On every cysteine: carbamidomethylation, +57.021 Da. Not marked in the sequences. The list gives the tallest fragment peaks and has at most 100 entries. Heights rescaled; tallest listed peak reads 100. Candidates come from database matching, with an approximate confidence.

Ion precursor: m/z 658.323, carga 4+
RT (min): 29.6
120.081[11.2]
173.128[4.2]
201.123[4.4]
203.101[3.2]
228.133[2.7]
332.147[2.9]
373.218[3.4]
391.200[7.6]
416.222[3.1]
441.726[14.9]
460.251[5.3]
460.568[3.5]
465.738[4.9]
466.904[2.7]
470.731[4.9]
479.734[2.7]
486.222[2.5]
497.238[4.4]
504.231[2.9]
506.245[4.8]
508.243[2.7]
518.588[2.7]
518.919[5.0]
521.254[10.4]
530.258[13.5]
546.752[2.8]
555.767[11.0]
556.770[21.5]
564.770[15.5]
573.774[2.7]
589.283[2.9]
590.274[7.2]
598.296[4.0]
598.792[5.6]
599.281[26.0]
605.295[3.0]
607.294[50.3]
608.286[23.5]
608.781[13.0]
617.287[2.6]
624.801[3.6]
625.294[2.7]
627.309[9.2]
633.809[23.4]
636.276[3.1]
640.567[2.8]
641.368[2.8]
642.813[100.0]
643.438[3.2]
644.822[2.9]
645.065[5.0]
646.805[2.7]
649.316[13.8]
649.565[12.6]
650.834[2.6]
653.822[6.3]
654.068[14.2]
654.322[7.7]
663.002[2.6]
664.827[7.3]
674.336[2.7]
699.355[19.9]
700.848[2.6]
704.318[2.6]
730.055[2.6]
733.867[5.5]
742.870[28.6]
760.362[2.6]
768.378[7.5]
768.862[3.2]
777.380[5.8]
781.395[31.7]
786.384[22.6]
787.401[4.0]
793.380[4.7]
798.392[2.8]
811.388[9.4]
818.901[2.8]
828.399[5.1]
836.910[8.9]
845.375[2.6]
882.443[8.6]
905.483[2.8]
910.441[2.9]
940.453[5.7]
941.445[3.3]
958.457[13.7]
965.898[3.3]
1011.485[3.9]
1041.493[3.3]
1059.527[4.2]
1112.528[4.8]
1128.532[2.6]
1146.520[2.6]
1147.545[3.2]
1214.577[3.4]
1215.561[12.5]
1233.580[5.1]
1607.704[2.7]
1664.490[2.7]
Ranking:
1. ITSHSTPSFTSSIATTETPSHSTPR [high]
Modified residues: none
Bond coverage: 14 of 24
Precursor neutral mass: 2629.263 Da
Order not shown by the fragments: I1-T6, P7-S8, P19-H21, T23-R25
Peak annotations: [(373.218, "y3"), (460.251, "y4"), (781.395, "y7"), (391.200, "y7(2+)"), (882.443, "y8"), (441.726, "y8(2+)"), (1011.485, "y9"), (506.245, "y9(2+)"), (1112.528, "y10"), (556.770, "y10(2+)"), (607.294, "y11(2+)"), (642.813, "y12(2+)"), (699.355, "y13(2+)"), (742.870, "y14(2+)"), (786.384, "y15(2+)"), (836.910, "y16(2+)"), (910.441, "y17(2+)"), (627.309, "b6"), (811.388, "b8"), (958.457, "b9"), (479.734, "b9(2+)"), (530.258, "b10(2+)"), (573.774, "b11(2+)"), (1233.580, "b12"), (617.287, "b12(2+)"), (497.238, "y9-H2O(2+)"), (633.809, "y12-H2O(2+)"), (733.867, "y14-H2O(2+)"), (777.380, "y15-H2O(2+)"), (828.399, "y16-NH3(2+)"), (793.380, "b8-H2O"), (940.453, "b9-H2O"), (470.731, "b9-H2O(2+)"), (1041.493, "b10-H2O"), (521.254, "b10-H2O(2+)"), (1128.532, "b11-H2O"), (564.770, "b11-H2O(2+)"), (1215.561, "b12-H2O"), (608.286, "b12-H2O(2+)"), (664.827, "b13-H2O(2+)"), (653.822, "prec-H2O(4+)"), (654.068, "prec-NH3(4+)"), (173.128, "int(SI-CO)"), (201.123, "int(SI)"), (203.101, "int(TT)"), (332.147, "int(TTE)"), (120.081, "immonium F"), (654.322, "prec-NH3(4+) iso1")]

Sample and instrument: MS2 fragmentation method: HCD. The peptides are synthetic standards.